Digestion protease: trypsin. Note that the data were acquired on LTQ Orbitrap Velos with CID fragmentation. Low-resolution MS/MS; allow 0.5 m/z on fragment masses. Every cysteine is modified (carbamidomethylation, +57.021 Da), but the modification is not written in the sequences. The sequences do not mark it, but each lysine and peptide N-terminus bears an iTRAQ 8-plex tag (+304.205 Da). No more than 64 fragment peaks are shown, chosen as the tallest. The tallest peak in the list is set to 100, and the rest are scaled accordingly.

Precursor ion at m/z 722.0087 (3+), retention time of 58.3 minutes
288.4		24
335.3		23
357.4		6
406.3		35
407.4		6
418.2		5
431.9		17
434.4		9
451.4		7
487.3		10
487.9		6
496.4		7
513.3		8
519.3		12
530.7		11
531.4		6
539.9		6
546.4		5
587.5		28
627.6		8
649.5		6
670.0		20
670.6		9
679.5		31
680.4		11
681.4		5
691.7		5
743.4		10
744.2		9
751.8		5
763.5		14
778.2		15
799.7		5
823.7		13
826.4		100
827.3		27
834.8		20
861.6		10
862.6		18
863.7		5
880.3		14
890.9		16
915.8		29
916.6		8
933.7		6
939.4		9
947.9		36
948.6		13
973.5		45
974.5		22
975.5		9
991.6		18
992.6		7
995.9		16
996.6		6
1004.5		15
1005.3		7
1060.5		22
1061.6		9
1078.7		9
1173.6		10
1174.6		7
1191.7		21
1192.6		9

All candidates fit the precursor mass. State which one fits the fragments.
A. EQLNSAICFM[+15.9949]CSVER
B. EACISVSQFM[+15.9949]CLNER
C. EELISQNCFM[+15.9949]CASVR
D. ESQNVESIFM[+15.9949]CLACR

(D)
In terms of matched b and y ions, the counts are 3 for A, 5 for B, 3 for C and 16 for D.

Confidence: confident, 99%
Annotation: 335.3: y_2, 406.3: y_3, 407.4: y_3 M+1, 434.4: b_1, 487.3: y_7++, 519.3: y_4, 539.9: b_7++, 587.5: y_9++ or b_8-H2O++, 649.5: b_3, 670.0: b_9++, 679.5: y_5, 680.4: y_5 M+1, 743.4: b_10++, 763.5: b_4, 823.7: b_11++, 826.4: y_6, 827.3: y_6 M+1, 862.6: b_5, 863.7: b_5 M+1, 880.3: b_12++, 915.8: b_13++, 973.5: y_7, 974.5: y_7 M+1, 991.6: b_6, 992.6: b_6 M+1, 995.9: b_14++, 1078.7: b_7, 1173.6: y_9, 1174.6: y_9 M+1, 1191.7: b_8, 1192.6: b_8 M+1